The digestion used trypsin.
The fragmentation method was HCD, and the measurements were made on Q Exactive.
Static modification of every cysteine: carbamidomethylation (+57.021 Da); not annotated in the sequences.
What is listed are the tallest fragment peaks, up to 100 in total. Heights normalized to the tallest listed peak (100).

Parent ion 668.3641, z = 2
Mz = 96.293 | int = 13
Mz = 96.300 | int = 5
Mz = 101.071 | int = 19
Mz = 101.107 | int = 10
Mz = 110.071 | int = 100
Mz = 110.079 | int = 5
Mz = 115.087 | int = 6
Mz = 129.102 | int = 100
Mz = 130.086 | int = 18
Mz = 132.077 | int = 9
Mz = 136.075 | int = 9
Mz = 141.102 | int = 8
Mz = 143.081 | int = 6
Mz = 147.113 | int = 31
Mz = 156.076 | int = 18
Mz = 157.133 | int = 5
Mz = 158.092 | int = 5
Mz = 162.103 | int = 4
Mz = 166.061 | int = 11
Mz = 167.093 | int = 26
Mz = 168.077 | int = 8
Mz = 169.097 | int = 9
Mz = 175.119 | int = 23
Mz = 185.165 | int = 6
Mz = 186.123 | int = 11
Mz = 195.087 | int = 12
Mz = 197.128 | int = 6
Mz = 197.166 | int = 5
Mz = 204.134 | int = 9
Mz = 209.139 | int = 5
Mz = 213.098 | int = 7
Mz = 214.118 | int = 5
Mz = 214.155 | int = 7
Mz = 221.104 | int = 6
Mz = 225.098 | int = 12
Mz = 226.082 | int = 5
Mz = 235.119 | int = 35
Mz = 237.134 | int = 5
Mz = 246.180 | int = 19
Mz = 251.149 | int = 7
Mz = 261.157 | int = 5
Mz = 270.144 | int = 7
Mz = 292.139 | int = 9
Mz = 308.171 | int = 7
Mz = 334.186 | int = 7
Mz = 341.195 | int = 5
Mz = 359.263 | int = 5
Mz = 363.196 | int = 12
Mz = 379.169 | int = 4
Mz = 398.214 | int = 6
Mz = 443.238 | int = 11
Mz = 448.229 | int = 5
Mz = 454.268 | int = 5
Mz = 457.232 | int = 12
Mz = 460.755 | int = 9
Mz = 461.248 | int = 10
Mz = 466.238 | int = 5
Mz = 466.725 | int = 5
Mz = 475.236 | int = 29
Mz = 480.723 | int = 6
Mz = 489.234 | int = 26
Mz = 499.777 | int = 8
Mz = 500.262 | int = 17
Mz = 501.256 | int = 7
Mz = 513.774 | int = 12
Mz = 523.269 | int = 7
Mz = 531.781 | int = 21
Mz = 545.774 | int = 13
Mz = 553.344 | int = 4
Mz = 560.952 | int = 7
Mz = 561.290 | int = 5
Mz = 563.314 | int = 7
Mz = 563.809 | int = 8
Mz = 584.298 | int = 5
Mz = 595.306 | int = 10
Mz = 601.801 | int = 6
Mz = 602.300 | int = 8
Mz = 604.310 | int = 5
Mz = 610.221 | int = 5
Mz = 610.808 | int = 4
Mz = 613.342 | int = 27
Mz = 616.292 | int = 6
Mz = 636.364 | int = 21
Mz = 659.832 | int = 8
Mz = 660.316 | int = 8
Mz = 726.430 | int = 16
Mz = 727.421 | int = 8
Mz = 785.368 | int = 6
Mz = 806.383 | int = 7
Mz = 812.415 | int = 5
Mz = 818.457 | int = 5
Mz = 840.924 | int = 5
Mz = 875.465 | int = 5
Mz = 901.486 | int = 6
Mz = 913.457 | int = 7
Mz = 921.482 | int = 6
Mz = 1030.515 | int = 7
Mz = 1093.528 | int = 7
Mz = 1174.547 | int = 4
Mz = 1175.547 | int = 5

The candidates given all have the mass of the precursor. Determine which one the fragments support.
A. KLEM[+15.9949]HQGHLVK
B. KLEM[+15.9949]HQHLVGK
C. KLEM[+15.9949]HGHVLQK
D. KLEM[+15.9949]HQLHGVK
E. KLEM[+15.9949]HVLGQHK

KLEM[+15.9949]HQGHLVK, listed as A. Compare the matched b and y ions: 9 for A, 6 for B, 4 for C, 7 for D and 4 for E.

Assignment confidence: secure
Ions assigned:
| m/z | ion |
|---|---|
| 129.10 | y1-H2O |
| 110.07 | imm(H) |
| 147.11 | y1 |
| 489.23 | b8^2 |
| 636.36 | precursor-CH4SO^2 |
| 101.07 | imm(Q) |
| 246.18 | y2 |
| 130.09 | y1-NH3 |
| 500.26 | b4-H2O |
| 545.77 | b9^2 |
| 595.31 | b10^2 |
| 101.11 | a1 |
| 308.17 | int. GHL |
| 913.46 | b8-CH4SO |
| 480.72 | b8-NH3^2 |
| 818.46 | y7 |
| 359.26 | y3 |
| 604.31 | y10^2 |
| 553.34 | y5 |